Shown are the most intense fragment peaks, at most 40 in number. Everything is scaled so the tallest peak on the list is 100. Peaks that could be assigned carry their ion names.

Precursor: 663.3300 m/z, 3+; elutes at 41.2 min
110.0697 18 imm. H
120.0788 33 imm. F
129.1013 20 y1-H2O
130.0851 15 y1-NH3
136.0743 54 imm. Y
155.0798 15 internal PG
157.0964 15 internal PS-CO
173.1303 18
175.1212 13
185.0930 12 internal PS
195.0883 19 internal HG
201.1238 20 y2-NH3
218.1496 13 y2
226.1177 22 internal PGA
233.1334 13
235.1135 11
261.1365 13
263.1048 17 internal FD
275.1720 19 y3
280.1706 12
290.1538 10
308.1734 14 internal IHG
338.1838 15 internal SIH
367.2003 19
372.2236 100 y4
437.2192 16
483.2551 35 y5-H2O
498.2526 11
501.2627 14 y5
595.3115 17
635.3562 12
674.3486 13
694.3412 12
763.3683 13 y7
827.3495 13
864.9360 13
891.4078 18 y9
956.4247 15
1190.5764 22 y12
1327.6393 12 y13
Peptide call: YPSLSIHGIEGAFDEPGAK
Probability: 90%
Modified residues: none; Formula: C90H134N22O29; Theoretical neutral mass: 1986.9687 Da; Precursor mass error: -0.3 ppm; Explained intensity: 70%; Bond coverage: 8 of 18; Precursor neutral mass: 1986.968 Da; Order taken from the database: Y1-I6, G8-E10, G11-A12, F13-D14, A18-K19

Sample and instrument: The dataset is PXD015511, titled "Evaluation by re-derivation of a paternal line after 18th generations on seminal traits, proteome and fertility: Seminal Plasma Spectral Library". The analysed material came from Oryctolagus cuniculus. Proteolytic enzyme: trypsin. Instrument: TripleTOF 5600.